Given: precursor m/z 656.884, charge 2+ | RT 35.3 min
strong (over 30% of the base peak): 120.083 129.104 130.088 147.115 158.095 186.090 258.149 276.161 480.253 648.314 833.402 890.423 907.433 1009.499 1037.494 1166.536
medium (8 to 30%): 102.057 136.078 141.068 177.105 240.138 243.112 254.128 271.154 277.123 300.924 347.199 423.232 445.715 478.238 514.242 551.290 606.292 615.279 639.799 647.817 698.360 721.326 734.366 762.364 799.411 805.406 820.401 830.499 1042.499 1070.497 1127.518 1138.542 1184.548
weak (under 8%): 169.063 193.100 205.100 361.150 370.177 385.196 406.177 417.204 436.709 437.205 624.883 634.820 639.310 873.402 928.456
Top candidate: TPGNIVAIRPM(ox)K [probable, 90%]
Elemental formula: C57H101N17O16S; Cleavages seen: 3 of 11; Organism: Brochothrix thermosphacta; Order not shown by the fragments: T1-N4, V6-M11
Ion assignments: 147.115 y(1), 830.499 y(7), 370.177 b(4), 130.088 y(1)-NH3, 277.123 y(2)-NH3

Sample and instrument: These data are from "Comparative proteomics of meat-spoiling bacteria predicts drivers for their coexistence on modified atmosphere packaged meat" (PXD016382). The sample: material: bacterial cells; medium: meat simulation medium; time: exponential growth phase. Peptides were generated by digestion with trypsin. Acquisition: HCD on Q Exactive HF-X.